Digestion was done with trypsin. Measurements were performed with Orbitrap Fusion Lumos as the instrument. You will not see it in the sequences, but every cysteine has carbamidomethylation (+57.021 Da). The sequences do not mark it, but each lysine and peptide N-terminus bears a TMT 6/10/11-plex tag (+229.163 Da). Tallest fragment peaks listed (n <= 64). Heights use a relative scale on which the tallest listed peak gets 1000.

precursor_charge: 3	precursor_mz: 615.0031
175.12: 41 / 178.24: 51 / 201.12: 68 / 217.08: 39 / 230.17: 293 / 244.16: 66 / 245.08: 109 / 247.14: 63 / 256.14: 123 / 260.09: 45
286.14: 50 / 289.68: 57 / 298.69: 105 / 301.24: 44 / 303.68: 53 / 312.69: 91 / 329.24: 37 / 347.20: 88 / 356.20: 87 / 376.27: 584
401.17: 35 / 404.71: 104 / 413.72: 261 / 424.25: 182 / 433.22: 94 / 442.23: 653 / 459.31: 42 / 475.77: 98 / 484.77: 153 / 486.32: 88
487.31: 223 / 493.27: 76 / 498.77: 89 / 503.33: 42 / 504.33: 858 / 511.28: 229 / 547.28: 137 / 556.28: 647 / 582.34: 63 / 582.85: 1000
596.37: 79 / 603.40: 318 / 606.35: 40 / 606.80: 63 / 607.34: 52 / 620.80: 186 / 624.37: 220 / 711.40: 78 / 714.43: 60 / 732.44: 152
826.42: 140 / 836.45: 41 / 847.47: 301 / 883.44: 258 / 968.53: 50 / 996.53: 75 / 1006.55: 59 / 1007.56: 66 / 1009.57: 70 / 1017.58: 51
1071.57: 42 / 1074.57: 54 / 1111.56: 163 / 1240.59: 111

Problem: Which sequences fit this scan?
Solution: GHSLSDGLDEVQK
Est. probability: 99%

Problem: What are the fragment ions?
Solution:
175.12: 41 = unassigned / 178.24: 51 = unassigned / 201.12: 68 = internal-SL / 217.08: 39 = internal-DE-CO / 230.17: 293 = intact tag / 244.16: 66 = y2-NH3++ / 245.08: 109 = internal-DE / 247.14: 63 = b3-H2O++ / 256.14: 123 = b3++ / 260.09: 45 = internal-SDG
286.14: 50 = internal-DGL / 289.68: 57 = unassigned / 298.69: 105 = unassigned / 301.24: 44 = unassigned / 303.68: 53 = b4-H2O++ / 312.69: 91 = b4++ / 329.24: 37 = unassigned / 347.20: 88 = b5-H2O++ / 356.20: 87 = b5++ / 376.27: 584 = y1+
401.17: 35 = internal-DGLD / 404.71: 104 = b6-H2O++ / 413.72: 261 = b6++ / 424.25: 182 = b2+ / 433.22: 94 = b7-H2O++ / 442.23: 653 = b7++ / 459.31: 42 = unassigned / 475.77: 98 = unassigned / 484.77: 153 = unassigned / 486.32: 88 = y2-H2O+
487.31: 223 = y2-NH3+ / 493.27: 76 = b3-H2O+ / 498.77: 89 = b8++ / 503.33: 42 = unassigned / 504.33: 858 = y2+ / 511.28: 229 = b3+ / 547.28: 137 = b9-H2O++ / 556.28: 647 = b9++ / 582.34: 63 = unassigned / 582.85: 1000 = unassigned
596.37: 79 = a4+ / 603.40: 318 = y3+ / 606.35: 40 = b4-H2O+ / 606.80: 63 = unassigned / 607.34: 52 = unassigned / 620.80: 186 = b10++ / 624.37: 220 = b4+ / 711.40: 78 = b5+ / 714.43: 60 = y4-H2O+ / 732.44: 152 = y4+
826.42: 140 = b6+ / 836.45: 41 = unassigned / 847.47: 301 = y5+ / 883.44: 258 = b7+ / 968.53: 50 = a8+ / 996.53: 75 = b8+ / 1006.55: 59 = unassigned / 1007.56: 66 = unassigned / 1009.57: 70 = unassigned / 1017.58: 51 = y7+
1071.57: 42 = unassigned / 1074.57: 54 = unassigned / 1111.56: 163 = b9+ / 1240.59: 111 = b10+

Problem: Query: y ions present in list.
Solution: y1, y2, y3, y4, y5 and y7.

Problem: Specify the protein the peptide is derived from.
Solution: Metaxin 2 (MTX2, A0ABI7Z5X9), residues 96 to 108.